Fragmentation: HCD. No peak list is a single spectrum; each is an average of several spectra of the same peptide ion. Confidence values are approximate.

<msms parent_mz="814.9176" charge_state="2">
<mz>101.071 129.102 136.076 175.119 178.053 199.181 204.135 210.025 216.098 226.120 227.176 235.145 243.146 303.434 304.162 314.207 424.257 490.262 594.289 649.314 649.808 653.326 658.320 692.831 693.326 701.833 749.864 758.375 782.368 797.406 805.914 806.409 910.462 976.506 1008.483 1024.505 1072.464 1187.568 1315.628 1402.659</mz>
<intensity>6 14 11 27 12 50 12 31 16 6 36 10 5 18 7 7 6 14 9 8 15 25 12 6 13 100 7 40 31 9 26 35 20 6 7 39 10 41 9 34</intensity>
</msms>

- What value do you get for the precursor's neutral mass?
  Computed: 1627.821 Da. Method: (m/z − 1.00728) × 2.

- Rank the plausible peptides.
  {"ILSQYNKEYSVER": "very strong, 99%"}

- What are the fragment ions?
  175.12  y1
304.16  y2
490.26  y4
653.33  y5
782.37  y6
910.46  y7
1024.51  y8
1187.57  y9
594.29  y9^2
1315.63  y10
658.32  y10^2
1402.66  y11
701.83  y11^2
758.38  y12^2
227.18  b2
314.21  b3
976.51  b8
649.31  y10-H2O^2
649.81  y10-NH3^2
692.83  y11-H2O^2
693.33  y11-NH3^2
749.86  y12-NH3^2
424.26  b4-H2O
199.18  a2
805.91  precursor-H2O^2
806.41  precursor-NH3^2
216.10  int. SQ
243.15  int. NK
101.07  immonium Q
136.08  immonium Y

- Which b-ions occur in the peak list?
  b2, b3 and b8.